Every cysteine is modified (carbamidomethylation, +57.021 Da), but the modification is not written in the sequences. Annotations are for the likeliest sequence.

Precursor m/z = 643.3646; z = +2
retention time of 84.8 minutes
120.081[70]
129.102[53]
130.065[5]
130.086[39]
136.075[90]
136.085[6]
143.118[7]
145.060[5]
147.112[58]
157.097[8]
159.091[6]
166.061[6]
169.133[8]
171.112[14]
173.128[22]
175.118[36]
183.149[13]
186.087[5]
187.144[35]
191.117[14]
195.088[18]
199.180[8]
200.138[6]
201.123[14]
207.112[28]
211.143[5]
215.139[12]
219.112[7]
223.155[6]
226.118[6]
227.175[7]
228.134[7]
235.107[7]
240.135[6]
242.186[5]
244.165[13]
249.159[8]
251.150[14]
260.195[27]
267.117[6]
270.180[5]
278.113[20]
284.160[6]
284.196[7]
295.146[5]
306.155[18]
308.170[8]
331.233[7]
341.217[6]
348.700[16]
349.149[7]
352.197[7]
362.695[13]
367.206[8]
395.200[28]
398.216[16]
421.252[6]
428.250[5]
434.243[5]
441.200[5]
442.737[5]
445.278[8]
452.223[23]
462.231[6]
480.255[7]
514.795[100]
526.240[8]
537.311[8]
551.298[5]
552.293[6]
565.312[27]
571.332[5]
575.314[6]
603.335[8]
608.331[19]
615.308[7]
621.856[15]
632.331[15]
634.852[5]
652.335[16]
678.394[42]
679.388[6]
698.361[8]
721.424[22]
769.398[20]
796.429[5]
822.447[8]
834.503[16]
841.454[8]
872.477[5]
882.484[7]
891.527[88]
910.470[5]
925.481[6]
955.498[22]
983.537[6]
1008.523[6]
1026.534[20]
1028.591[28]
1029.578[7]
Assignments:
mz,ion
147.112,y1 +K
260.195,y2 +L
331.233,y3 +A
445.278,y4 +N
608.331,y5 +Y
721.424,y6 +I
834.503,y7 +L
891.527,y8 +G
1028.591,y9 +H
514.795,y9 2+
571.332,y10 2+ +I
145.060,b1 +[Carbamyl]-T
395.200,b3 +IH
452.223,b4 +G
565.312,b5 +L
678.394,b6 +I
841.454,b7 +Y
955.498,b8 +N
1026.534,b9 +A
129.102,y1-H2O
130.086,y1-NH3
242.186,y2-H2O
428.250,y4-NH3
240.135,b2-H2O
1008.523,b9-H2O
367.206,a3
537.311,a5
634.852,prec-NH3 2+
143.118,int(GL-CO)
171.112,int(GL)
186.087,int(NA)
195.088,int(HG)
199.180,int(LI-CO)
223.155,int(IH-CO)
227.175,int(LI)
251.150,int(IH)
278.113,int(YN)
284.196,int(GLI)
308.170,int(IHG)
349.149,int(YNA)
421.252,int(IHGL)
462.231,int(IYNA)
136.075,imm(Y)
Proposed sequence: [Carbamyl]-TIHGLIYNALK
Confidence: 99%
Cleavages seen: 10 of 10
Neutral mass: 1284.715 Da

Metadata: Species: Homo sapiens. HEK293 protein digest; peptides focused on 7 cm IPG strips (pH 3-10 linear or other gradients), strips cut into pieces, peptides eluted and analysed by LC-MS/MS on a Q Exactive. Recorded for this sample: run type: fraction series; strain: HEK293; material: cells; dose: 1 mg peptide; fraction: 06. Proteolysis was carried out with trypsin. The data were collected using HCD fragmentation.